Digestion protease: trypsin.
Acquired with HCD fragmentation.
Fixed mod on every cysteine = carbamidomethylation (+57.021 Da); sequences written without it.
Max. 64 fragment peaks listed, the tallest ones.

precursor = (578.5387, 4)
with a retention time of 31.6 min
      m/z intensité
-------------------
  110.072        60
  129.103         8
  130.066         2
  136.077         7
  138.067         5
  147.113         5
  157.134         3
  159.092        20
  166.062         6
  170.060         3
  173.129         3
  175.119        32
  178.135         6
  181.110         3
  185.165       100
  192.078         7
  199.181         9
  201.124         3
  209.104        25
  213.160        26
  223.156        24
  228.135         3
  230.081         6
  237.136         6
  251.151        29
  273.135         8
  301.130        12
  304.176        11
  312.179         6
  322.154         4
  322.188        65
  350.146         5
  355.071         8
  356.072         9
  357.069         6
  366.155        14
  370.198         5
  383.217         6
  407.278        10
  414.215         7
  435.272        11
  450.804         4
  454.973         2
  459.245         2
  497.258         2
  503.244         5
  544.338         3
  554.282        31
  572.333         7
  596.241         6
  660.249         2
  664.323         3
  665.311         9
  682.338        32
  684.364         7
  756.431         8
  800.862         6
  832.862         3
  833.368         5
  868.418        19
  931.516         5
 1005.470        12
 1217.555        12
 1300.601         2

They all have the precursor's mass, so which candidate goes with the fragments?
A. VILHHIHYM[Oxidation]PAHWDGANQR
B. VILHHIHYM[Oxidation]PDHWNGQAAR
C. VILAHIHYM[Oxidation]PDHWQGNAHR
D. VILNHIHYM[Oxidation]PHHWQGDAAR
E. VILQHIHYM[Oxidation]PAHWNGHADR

The answer is C. Matched fragment ions of the b and y series: 2 for A, 2 for B, 12 for C, 2 for D and 2 for E.

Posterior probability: 99%
What each peak is: {"y1": 175.119, "y2": 312.179, "y3": 383.217, "y4": 497.258, "y5": 554.282, "y6": 682.338, "y7": 868.418, "y8": 1005.470, "y8++": 503.244, "y10": 1217.555, "y13++": 832.862, "b2": 213.160, "y6-NH3": 665.311, "y11-CH4SO": 1300.601, "y13-CH4SO++": 800.862, "a2": 185.165, "AH-CO internal": 181.110, "AH internal": 209.104, "HI-CO internal": 223.156, "HI internal": 251.151, "HY-CO internal": 273.135, "HY internal": 301.130, "LAH internal": 322.188, "PDH internal": 350.146, "IHY internal": 414.215, "ILAH internal": 435.272, "AHIH internal": 459.245, "immonium H": 110.072, "immonium Y": 136.077, "immonium W": 159.092, "y13++ 13C": 833.368}